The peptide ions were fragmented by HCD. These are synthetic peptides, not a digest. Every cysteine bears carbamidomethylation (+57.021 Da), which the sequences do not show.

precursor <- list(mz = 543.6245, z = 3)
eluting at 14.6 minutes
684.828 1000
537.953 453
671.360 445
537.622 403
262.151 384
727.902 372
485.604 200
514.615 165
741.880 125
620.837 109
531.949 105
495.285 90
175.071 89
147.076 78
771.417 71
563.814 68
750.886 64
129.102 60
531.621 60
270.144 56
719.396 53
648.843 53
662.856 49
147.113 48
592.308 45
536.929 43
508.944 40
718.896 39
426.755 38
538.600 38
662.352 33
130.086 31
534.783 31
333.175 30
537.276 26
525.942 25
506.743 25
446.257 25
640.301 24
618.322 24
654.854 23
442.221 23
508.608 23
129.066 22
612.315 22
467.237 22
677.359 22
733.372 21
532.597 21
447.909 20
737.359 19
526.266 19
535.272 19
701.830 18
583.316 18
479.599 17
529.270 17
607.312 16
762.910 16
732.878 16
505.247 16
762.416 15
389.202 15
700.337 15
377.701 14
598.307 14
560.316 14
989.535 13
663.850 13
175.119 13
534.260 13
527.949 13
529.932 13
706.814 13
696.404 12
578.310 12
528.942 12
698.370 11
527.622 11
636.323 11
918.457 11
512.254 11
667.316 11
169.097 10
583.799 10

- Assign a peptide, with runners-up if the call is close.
  SSLTNHHRIHIGEK
Probability: 99%

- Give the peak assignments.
  147.113 → y1 +K
333.175 → y3 +GE
446.257 → y4 +I
583.316 → y5 +H
696.404 → y6 +I
426.755 → y7(2+) +R
495.285 → y8(2+) +H
563.814 → y9(2+) +H
620.837 → y10(2+) +N
671.360 → y11(2+) +T
447.909 → y11(3+)
727.902 → y12(2+) +L
485.604 → y12(3+)
771.417 → y13(2+) +S
514.615 → y13(3+)
175.071 → b2 +SS
389.202 → b4 +LT
640.301 → b6 +NH
467.237 → b8(2+) +HR
592.308 → b10(2+) +IH
648.843 → b11(2+) +I
677.359 → b12(2+) +G
741.880 → b13(2+) +E
129.102 → y1-18
130.086 → y1-17
662.352 → y11-18(2+)
718.896 → y12-18(2+)
762.416 → y13-18(2+)
762.910 → y13-17(2+)
270.144 → b3-18
583.799 → b10-17(2+)
732.878 → b13-18(2+)
733.372 → b13-17(2+)
147.076 → a2
537.622 → prec-18(3+)
537.953 → prec-17(3+)
662.856 → y11-18(2+)+i
719.396 → y12-18(2+)+i